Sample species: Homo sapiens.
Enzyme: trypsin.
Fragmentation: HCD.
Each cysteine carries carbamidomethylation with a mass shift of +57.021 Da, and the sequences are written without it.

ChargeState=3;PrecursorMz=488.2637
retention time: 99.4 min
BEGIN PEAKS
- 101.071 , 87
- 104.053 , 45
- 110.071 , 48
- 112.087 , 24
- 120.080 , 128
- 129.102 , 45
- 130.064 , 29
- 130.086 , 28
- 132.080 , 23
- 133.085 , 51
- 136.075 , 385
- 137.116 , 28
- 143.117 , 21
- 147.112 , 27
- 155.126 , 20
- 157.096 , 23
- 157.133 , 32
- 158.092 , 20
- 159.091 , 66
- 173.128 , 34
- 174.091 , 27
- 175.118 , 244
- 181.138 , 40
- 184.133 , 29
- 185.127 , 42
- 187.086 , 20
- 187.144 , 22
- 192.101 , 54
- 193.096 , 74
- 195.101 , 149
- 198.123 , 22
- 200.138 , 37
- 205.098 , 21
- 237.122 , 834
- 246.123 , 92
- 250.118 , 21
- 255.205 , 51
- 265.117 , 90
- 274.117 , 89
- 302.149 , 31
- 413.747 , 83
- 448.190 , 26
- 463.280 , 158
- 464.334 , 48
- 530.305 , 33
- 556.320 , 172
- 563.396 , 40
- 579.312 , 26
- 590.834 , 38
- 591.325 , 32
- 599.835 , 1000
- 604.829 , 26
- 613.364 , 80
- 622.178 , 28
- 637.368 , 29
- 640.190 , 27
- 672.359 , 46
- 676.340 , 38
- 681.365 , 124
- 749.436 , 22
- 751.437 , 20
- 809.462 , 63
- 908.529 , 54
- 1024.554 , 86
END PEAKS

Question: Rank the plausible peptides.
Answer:
1) TYSWVGRPLLDR	99%

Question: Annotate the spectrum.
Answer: imm(R-NH3) 112.087, VG-CO internal 129.102, imm(Y) 136.075, VG internal 157.096, y1-NH3+ 158.092, imm(W) 159.091, y1+ 175.118, a2+ 237.122, SW-CO internal 246.123, b2+ 265.117, SW internal 274.117, y7++ 413.747, y8++ 463.280, y9++ 556.320, y10-H2O++ 590.834, y10-NH3++ 591.325, y10++ 599.835, y5+ 613.364, y11-H2O++ 672.359, y11++ 681.365, y7-NH3+ 809.462, y8-NH3+ 908.529

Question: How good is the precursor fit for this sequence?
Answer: The deviation from the calculated m/z of 488.2649 is -2.4 ppm.

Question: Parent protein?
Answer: Origin recognition complex subunit 1 (ORC1, Q13415), residues 13 to 24.

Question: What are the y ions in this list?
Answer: y1, y5, y7, y8, y9, y10 and y11.